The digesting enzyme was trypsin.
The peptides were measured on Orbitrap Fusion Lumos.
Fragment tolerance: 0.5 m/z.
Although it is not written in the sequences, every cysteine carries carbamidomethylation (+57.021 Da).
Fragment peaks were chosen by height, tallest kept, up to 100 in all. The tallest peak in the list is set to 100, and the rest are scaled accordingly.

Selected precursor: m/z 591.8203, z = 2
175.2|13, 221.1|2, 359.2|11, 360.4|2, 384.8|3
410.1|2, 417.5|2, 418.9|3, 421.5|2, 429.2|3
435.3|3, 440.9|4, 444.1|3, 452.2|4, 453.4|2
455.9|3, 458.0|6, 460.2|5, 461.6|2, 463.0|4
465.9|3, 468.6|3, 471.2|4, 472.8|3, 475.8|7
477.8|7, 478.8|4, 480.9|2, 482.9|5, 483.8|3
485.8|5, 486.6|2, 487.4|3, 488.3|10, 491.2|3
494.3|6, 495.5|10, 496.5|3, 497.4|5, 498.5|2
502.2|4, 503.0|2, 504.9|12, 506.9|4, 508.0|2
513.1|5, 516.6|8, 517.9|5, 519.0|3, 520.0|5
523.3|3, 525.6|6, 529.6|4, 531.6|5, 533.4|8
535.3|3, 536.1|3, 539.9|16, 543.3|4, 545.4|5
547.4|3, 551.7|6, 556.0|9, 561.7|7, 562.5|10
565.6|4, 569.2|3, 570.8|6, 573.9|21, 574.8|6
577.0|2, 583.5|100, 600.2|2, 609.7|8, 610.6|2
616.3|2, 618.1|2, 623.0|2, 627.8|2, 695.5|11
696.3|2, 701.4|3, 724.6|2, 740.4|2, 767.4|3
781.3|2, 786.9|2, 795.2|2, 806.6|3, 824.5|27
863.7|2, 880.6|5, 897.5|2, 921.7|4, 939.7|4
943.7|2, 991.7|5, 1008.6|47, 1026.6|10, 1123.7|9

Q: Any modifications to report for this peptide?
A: No.

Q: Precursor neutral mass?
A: Take the m/z, subtract 1.00728, multiply what remains by 2, and you get 1181.626 Da.

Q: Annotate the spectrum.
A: y1 = 175.2; y4 = 487.4; y6 = 695.5; y7 = 824.5; y9 = 1026.6; b3 = 359.2; b4 = 488.3; b7 = 767.4; b9 = 1008.6; y7-H2O = 806.6; b4-NH3 = 471.2; a4 = 460.2; b9++ or y9-H2O++ = 504.9

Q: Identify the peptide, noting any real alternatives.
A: RSDEHAALKR, near certain

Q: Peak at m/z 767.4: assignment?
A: The peak at m/z 767.4 comes from b7, that is, the first 7 residues (RSDEHAA), charge 1+.